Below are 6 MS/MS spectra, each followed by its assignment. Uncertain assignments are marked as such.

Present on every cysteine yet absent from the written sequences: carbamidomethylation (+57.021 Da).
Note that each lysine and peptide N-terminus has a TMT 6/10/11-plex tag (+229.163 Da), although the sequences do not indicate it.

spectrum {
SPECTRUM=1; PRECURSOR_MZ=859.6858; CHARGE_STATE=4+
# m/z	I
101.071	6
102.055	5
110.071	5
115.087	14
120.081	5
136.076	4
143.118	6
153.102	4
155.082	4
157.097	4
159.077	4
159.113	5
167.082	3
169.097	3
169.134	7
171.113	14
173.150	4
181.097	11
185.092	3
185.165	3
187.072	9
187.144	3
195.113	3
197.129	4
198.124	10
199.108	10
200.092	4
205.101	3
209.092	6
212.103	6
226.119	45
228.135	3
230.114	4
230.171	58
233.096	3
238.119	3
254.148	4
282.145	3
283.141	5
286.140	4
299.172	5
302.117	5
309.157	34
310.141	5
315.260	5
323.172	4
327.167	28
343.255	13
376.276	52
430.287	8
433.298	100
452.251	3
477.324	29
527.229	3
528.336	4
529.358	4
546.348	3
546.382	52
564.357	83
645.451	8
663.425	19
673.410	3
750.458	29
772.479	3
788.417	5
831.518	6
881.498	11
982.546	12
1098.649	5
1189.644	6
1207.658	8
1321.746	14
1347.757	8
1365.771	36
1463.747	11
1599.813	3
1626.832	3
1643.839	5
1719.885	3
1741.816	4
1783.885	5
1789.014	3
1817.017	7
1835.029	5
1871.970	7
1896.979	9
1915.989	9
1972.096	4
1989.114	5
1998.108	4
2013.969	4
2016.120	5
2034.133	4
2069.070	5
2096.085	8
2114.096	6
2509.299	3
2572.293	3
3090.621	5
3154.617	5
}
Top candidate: LSVGSVTS[Phospho]RPST[Phospho]PTLGTPTPQTMSVSTK
Reliability: unlikely, 25%
Other possibilities: LSVGSVT[Phospho]SRPST[Phospho]PTLGTPTPQTMSVSTK, unlikely, 20%; LSVGSVTS[Phospho]RPS[Phospho]TPTLGTPTPQTMSVSTK, unlikely, 10%; LSVGSVTSRPS[Phospho]T[Phospho]PTLGTPTPQTMSVSTK, unlikely, 10%
Too few site-determining ions to place the modification firmly.
Precursor neutral mass: 3434.714 Da
Assigned peaks for the first candidate: 376.276 (y1+) | 477.324 (y2+) | 564.357 (y3+) | 663.425 (y4+) | 750.458 (y5+) | 881.498 (y6+) | 982.546 (y7+) | 1207.658 (y9+) | 343.255 (b1+) | 430.287 (b2+) | 529.358 (b3+) | 673.410 (b5+) | 772.479 (b6+) | 546.348 (y3-H2O+) | 1189.644 (y9-H2O+) | 1098.649 (b9-H3PO4+) | 1463.747 (b12-H3PO4+) | 1741.816 (b14-H2O+) | 2013.969 (b17-NH3+) | 315.260 (a1+) | 309.157 (internal TPQ-H2O) | 327.167 (internal TPQ) | 101.071 (imm(Q)) | 230.171 (tag ion)

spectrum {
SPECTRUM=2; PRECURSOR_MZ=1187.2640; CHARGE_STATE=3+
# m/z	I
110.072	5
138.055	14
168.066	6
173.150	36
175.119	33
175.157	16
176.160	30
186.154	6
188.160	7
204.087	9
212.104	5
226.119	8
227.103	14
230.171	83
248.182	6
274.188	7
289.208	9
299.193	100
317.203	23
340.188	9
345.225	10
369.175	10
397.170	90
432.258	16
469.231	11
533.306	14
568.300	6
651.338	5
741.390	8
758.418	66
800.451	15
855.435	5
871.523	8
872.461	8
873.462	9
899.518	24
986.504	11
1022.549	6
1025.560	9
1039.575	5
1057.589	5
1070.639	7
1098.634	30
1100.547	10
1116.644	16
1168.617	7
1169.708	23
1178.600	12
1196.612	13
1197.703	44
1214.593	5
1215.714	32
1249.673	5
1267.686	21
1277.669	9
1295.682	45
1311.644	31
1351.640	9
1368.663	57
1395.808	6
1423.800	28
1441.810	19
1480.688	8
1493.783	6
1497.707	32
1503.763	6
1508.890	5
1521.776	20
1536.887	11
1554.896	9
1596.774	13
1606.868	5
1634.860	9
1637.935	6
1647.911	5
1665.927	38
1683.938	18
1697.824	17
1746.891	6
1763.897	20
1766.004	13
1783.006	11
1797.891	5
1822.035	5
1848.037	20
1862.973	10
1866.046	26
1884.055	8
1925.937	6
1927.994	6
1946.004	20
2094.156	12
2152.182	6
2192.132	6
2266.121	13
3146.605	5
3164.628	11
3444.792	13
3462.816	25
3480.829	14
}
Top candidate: S[Phospho]PGSNSKVPEIEVTVEGPNNNNPQTSAVR
Reliability: likely, 80%
Other possibilities: SPGS[Phospho]NSKVPEIEVTVEGPNNNNPQTSAVR, unlikely, 15%
Too few site-determining ions to place the modification firmly.
Protein: General transcription factor II-I (GTF2I, P78347); Species: Homo sapiens; Precursor neutral mass: 3558.770 Da
Assigned peaks for the first candidate: 175.119 (y1+) | 274.188 (y2+) | 345.225 (y3+) | 432.258 (y4+) | 533.306 (y5+) | 758.418 (y7+) | 872.461 (y8+) | 986.504 (y9+) | 1100.547 (y10+) | 1214.593 (y11+) | 1311.644 (y12+) | 1368.663 (y13+) | 1497.707 (y14+) | 1596.774 (y15+) | 1697.824 (y16+) | 1925.937 (y18+) | 397.170 (b1+) | 1196.612 (b7+) | 1295.682 (b8+) | 1521.776 (b10+) | 1634.860 (b11+) | 1763.897 (b12+) | 1862.973 (b13+) | 2192.132 (b16+) | 741.390 (y7-NH3+) | 855.435 (y8-NH3+) | 1351.640 (y13-NH3+) | 1480.688 (y14-NH3+) | 3146.605 (y28-NH3+) | 1098.634 (b7-H3PO4+) | 1178.600 (b7-H2O+) | 1197.703 (b8-H3PO4+) | 1277.669 (b8-H2O+) | 1423.800 (b10-H3PO4+) | 1503.763 (b10-H2O+) | 1536.887 (b11-H3PO4+) | 1665.927 (b12-H3PO4+) | 1746.891 (b12-NH3+) | 1866.046 (b14-H3PO4+) | 1946.004 (b14-H2O+) | 2094.156 (b16-H3PO4+) | 369.175 (a1+) | 1168.617 (a7+) | 1267.686 (a8+) | 1493.783 (a10+) | 1606.868 (a11+) | 212.104 (internal PN) | 226.119 (internal PQ) | 227.103 (internal PE) | 340.188 (internal PEI) | 469.231 (internal PEIE) | 568.300 (internal PEIEV) | 800.451 (internal PGSNSK) | 230.171 (tag ion) | 873.462 (y8+ 13C)

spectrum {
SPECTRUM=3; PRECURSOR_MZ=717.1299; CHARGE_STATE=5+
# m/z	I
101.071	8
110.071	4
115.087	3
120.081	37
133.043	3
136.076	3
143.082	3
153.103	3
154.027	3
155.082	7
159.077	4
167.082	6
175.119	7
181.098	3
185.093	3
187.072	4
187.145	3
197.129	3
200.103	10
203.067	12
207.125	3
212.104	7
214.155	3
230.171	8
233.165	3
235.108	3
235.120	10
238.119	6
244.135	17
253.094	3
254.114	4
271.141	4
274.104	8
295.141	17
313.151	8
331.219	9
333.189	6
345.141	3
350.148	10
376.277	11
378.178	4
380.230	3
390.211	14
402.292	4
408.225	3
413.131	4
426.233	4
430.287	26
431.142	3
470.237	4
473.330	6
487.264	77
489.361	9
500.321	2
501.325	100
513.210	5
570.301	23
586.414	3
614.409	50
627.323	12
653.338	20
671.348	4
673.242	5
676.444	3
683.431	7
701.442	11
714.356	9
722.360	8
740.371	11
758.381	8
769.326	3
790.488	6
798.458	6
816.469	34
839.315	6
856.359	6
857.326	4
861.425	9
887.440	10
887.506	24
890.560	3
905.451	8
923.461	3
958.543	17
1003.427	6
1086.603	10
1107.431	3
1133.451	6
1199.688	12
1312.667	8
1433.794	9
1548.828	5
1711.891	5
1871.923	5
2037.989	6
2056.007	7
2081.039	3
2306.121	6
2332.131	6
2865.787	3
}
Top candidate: TVAISDAAQLPHDYCTT[Phospho]PGGTLFSTT[Phospho]PGGTR
Reliability: likely, 65%
Other possibilities: TVAISDAAQLPHDYCT[Phospho]TPGGTLFSTT[Phospho]PGGTR, unlikely, 15%; TVAISDAAQLPHDYCTTPGGT[Phospho]LFSTT[Phospho]PGGTR, unlikely, 15%
Too few site-determining ions to place the modification firmly.
Protein: Eukaryotic translation initiation factor 4E-binding protein 2 (EIF4EBP2, Q13542); Species: Homo sapiens; Precursor neutral mass: 3580.613 Da
Assigned peaks for the first candidate: 175.119 (y1+) | 333.189 (y3+) | 390.211 (y4+) | 487.264 (y5+) | 244.135 (y5++) | 769.326 (y7+) | 856.359 (y8+) | 1003.427 (y9+) | 331.219 (b1+) | 430.287 (b2+) | 501.325 (b3+) | 614.409 (b4+) | 701.442 (b5+) | 816.469 (b6+) | 887.506 (b7+) | 958.543 (b8+) | 1086.603 (b9+) | 1199.688 (b10+) | 1433.794 (b12+) | 1548.828 (b13+) | 1711.891 (b14+) | 1871.923 (b15+) | 470.237 (y5-NH3+) | 570.301 (y6-H3PO4+) | 671.348 (y7-H3PO4+) | 758.381 (y8-H3PO4+) | 905.451 (y9-H3PO4+) | 683.431 (b5-H2O+) | 798.458 (b6-H2O+) | 2056.007 (b17-H3PO4+) | 402.292 (a2+) | 473.330 (a3+) | 586.414 (a4+) | 115.087 (internal AA-CO) | 143.082 (internal AA) | 155.082 (internal PG) | 159.077 (internal GT) | 187.072 (internal DA) | 200.103 (internal AQ) | 203.067 (internal SD) | 207.125 (internal PH-CO) | 212.104 (internal PGG) | 235.108 (internal FS) | 235.120 (internal PH) | 253.094 (internal HD) | 271.141 (internal AAQ) | 274.104 (internal SDA) | 313.151 (internal PGGT) | 345.141 (internal SDAA) | 350.148 (internal PHD) | 426.233 (internal PGGTL) | 513.210 (internal PHDY) | 673.242 (internal PHDYC) | 101.071 (imm(Q)) | 110.071 (imm(H)) | 120.081 (imm(F)) | 133.043 (imm(C(cam))) | 136.076 (imm(Y)) | 230.171 (tag ion)

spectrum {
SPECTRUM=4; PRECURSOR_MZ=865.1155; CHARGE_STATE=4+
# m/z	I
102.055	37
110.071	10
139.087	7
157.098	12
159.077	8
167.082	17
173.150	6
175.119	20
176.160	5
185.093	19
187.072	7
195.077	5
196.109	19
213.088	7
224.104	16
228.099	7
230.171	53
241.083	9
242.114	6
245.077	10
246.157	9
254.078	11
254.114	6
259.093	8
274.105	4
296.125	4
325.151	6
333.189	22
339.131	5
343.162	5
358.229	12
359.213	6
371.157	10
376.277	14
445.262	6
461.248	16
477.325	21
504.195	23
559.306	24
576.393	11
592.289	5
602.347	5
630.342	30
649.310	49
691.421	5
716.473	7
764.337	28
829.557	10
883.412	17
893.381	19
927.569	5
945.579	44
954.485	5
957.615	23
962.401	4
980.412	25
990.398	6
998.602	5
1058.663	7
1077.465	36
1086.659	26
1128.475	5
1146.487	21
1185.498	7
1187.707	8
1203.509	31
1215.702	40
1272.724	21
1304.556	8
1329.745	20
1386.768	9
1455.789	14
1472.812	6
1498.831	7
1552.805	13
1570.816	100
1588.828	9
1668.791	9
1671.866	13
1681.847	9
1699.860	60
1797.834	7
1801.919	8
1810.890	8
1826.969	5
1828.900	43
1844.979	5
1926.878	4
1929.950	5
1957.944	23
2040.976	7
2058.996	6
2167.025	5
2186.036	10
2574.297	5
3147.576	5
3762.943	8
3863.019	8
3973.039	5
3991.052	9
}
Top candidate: EKLQEEGGGS[Phospho]DEEETGS[Phospho]PSEDGMQSAR
Reliability: confident, 98%
Other possibilities: none close
Mods: phosphorylation on S10 and phosphorylation on S17; Formula: C126[13C]8H217N35[15N]2O63P2S; Theoretical neutral mass: 3456.4319 Da; Precursor error: +0.3 ppm; Protein: Periodic tryptophan protein 1 homolog (PWP1, Q13610); Species: Homo sapiens; Precursor neutral mass: 3456.433 Da; Order not shown by the fragments: S10-D11, E14-S17
Assigned peaks: 175.119 (y1+) | 246.157 (y2+) | 333.189 (y3+) | 461.248 (y4+) | 592.289 (y5+) | 649.310 (y6+) | 764.337 (y7+) | 893.381 (y8+) | 980.412 (y9+) | 1077.465 (y10+) | 359.213 (b1+) | 716.473 (b2+) | 829.557 (b3+) | 957.615 (b4+) | 1086.659 (b5+) | 1215.702 (b6+) | 1272.724 (b7+) | 1329.745 (b8+) | 1386.768 (b9+) | 1668.791 (b11+) | 1797.834 (b12+) | 1926.878 (b13+) | 962.401 (y9-H2O+) | 1146.487 (y11-H3PO4+) | 1203.509 (y12-H3PO4+) | 1304.556 (y13-H3PO4+) | 1455.789 (b10-H3PO4+) | 1570.816 (b11-H3PO4+) | 1699.860 (b12-H3PO4+) | 1828.900 (b13-H3PO4+) | 1957.944 (b14-H3PO4+) | 2058.996 (b15-H3PO4+) | 1058.663 (a5+) | 1187.707 (a6+) | 157.098 (internal PS-CO) | 159.077 (internal TG) | 167.082 (internal PS-H2O) | 185.093 (internal PS) | 187.072 (internal EG) | 241.083 (internal EE-H2O) | 245.077 (internal DE) | 259.093 (internal EE) | 102.055 (imm(E)) | 230.171 (tag ion)

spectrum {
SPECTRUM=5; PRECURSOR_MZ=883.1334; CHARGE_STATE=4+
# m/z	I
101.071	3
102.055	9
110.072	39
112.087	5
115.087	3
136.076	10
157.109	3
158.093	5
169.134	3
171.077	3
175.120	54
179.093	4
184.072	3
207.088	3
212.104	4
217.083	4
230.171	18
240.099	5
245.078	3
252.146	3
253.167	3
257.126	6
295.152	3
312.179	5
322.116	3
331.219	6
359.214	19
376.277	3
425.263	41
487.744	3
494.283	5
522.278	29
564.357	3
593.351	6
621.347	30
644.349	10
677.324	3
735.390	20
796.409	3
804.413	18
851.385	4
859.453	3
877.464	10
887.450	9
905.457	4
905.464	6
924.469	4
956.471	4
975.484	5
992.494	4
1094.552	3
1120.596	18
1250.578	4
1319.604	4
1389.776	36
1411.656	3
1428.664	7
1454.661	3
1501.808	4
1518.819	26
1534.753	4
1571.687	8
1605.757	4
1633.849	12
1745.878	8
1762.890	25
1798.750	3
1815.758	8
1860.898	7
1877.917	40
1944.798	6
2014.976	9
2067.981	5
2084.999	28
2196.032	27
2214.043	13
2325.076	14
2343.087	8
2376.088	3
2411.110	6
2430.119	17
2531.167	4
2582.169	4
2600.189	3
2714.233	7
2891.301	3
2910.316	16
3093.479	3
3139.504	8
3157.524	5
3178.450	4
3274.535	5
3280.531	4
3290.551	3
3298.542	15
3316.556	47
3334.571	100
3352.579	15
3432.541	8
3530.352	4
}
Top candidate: EYVNS[Phospho]TSEES[Phospho]HDEDEIRPVQQQDLHR
Reliability: possible, 55%
Other possibilities: EYVNSTS[Phospho]EES[Phospho]HDEDEIRPVQQQDLHR, unlikely, 25%; EYVNST[Phospho]SEES[Phospho]HDEDEIRPVQQQDLHR, unlikely, 15%
Too few site-determining ions to place the modification firmly.
Protein: Outer mitochondrial transmembrane helix translocase (ATAD1, Q8NBU5); Species: Homo sapiens; Precursor neutral mass: 3528.504 Da
Assigned peaks for the first candidate: 175.120 (y1+) | 312.179 (y2+) | 425.263 (y3+) | 796.409 (y6+) | 924.469 (y7+) | 1120.596 (y9+) | 1389.776 (y11+) | 1518.819 (y12+) | 1633.849 (y13+) | 1762.890 (y14+) | 1877.917 (y15+) | 2014.976 (y16+) | 359.214 (b1+) | 522.278 (b2+) | 621.347 (b3+) | 735.390 (b4+) | 157.109 (y1-H2O+) | 158.093 (y1-NH3+) | 295.152 (y2-NH3+) | 1860.898 (y15-NH3+) | 804.413 (b5-H3PO4+) | 905.457 (b6-H3PO4+) | 992.494 (b7-H3PO4+) | 1250.578 (b9-H3PO4+) | 331.219 (a1+) | 494.283 (a2+) | 593.351 (a3+) | 217.083 (internal SE) | 245.078 (internal DE) | 257.126 (internal QQ) | 101.071 (imm(Q)) | 102.055 (imm(E)) | 110.072 (imm(H)) | 112.087 (imm(R-NH3)) | 136.076 (imm(Y)) | 230.171 (tag ion)

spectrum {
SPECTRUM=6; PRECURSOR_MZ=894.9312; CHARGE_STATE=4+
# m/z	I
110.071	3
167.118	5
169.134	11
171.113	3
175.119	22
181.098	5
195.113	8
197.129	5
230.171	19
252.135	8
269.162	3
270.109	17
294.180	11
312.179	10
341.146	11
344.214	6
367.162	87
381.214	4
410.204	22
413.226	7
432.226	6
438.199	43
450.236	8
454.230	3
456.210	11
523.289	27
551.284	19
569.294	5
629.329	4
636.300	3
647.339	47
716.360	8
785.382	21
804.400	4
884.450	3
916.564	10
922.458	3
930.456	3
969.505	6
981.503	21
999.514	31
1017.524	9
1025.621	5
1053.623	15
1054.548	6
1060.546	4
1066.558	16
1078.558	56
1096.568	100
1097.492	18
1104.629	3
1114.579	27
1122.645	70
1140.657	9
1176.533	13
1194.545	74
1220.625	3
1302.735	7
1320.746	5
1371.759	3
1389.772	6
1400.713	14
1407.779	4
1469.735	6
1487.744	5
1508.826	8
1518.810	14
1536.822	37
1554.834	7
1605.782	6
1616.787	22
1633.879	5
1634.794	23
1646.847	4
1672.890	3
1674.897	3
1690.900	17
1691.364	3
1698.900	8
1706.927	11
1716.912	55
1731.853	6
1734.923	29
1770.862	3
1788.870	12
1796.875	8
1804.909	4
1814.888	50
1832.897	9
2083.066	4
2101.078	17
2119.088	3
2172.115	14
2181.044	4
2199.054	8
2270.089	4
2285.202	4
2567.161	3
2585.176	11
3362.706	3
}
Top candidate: NSQKHS[Phospho]PTSEPTPPGDALPPVSS[Phospho]PHTHR
Reliability: probable, 90%
Other possibilities: NSQKHSPT[Phospho]SEPTPPGDALPPVSS[Phospho]PHTHR, unlikely, 5%
Too few site-determining ions to place the modification firmly.
Mods: phosphorylation on S6 and phosphorylation on S23; Formula: C142[13C]8H238N42[15N]2O53P2; Theoretical neutral mass: 3575.6965 Da; Precursor error: -0.2 ppm; Protein: Epidermal growth factor receptor kinase substrate 8-like protein 2 (EPS8L2, Q9H6S3); Species: Homo sapiens; Precursor neutral mass: 3575.696 Da; Order not shown by the fragments: S2-K4, P7-E10, P13-D16, P20-S23, P24-H25
Assigned peaks for the first candidate: 175.119 (y1+) | 312.179 (y2+) | 413.226 (y3+) | 647.339 (y5+) | 1097.492 (y9+) | 1194.545 (y10+) | 344.214 (b1+) | 916.564 (b4+) | 1053.623 (b5+) | 1220.625 (b6+) | 1634.794 (b10+) | 1731.853 (b11+) | 1832.897 (b12+) | 2199.054 (b16+) | 2270.089 (b17+) | 629.329 (y5-H2O+) | 716.360 (y6-H3PO4+) | 999.514 (y9-H3PO4+) | 1096.568 (y10-H3PO4+) | 1176.533 (y10-H2O+) | 1646.847 (y16-H3PO4+) | 1122.645 (b6-H3PO4+) | 1320.746 (b8-H3PO4+) | 1400.713 (b8-H2O+) | 1407.779 (b9-H3PO4+) | 1487.744 (b9-H2O+) | 1536.822 (b10-H3PO4+) | 1616.787 (b10-H2O+) | 1633.879 (b11-H3PO4+) | 1734.923 (b12-H3PO4+) | 1814.888 (b12-H2O+) | 2101.078 (b16-H3PO4+) | 2181.044 (b16-H2O+) | 2172.115 (b17-H3PO4+) | 2285.202 (b18-H3PO4+) | 1804.909 (a12+) | 1788.870 (p++) | 167.118 (internal PP-CO) | 169.134 (internal PV-CO) | 195.113 (internal PP) | 197.129 (internal PV) | 252.135 (internal PPG) | 270.109 (internal PGD) | 294.180 (internal PPV) | 341.146 (internal PGDA) | 367.162 (internal PPGD) | 381.214 (internal PPVS) | 438.199 (internal PPGDA) | 450.236 (internal PTPPG) | 454.230 (internal PGDAL) | 551.284 (internal PPGDAL) | 110.071 (imm(H)) | 230.171 (tag ion)

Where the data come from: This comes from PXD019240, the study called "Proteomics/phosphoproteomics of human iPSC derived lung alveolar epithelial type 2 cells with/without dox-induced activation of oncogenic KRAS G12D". The sample is from Homo sapiens. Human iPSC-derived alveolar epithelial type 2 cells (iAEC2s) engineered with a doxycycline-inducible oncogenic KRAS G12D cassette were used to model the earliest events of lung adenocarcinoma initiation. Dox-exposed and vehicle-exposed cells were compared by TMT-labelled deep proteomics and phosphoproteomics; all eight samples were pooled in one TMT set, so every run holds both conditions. The digestion used trypsin. Acquired on Q Exactive HF-X. Fragment peaks have been charge-reduced to 1+ wherever their charge could be determined.